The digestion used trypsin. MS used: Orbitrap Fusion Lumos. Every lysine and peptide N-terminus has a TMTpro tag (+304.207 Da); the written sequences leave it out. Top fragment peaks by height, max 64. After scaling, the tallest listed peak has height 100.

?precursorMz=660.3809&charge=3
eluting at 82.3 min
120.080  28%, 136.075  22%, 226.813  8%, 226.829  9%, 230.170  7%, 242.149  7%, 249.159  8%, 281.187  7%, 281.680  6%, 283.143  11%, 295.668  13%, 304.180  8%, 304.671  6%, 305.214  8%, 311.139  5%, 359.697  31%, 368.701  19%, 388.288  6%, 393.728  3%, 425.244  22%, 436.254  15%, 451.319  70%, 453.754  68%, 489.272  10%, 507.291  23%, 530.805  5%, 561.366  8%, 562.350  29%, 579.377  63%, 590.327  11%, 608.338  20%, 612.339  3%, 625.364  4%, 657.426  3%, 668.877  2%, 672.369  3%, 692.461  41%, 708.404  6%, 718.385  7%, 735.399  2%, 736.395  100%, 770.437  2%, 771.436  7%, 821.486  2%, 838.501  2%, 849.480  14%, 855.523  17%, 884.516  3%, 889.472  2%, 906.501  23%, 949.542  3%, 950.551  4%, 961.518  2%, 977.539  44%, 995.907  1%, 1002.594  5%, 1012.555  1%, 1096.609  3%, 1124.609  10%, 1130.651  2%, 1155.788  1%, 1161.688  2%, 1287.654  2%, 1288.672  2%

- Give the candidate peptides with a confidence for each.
  MATQIGAFYLQK, almost certain, 99%

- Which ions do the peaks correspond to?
  736.395 → b4+
451.319 → y1+
579.377 → y2+
977.539 → b7+
692.461 → y3+
562.350 → y2-NH3+
120.080 → imm(F)
507.291 → b2+
906.501 → b6+
136.075 → imm(Y)
608.338 → b3+
855.523 → y4+
436.254 → b1+
849.480 → b5+
590.327 → b3-H2O+
283.143 → internal FY-CO
1124.609 → b8+
305.214 → whole tag
561.366 → y2-H2O+
242.149 → internal QI
718.385 → b4-H2O+
281.680 → y2-NH3++
708.404 → a4+
1002.594 → y5+
311.139 → internal FY
1096.609 → a8+
949.542 → a7+
821.486 → a5+
889.472 → b6-NH3+
1130.651 → y7+
838.501 → y4-NH3+

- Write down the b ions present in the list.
  b1, b2, b3, b4, b5, b6, b7 and b8.

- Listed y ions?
  y1, y2, y3, y4, y5 and y7.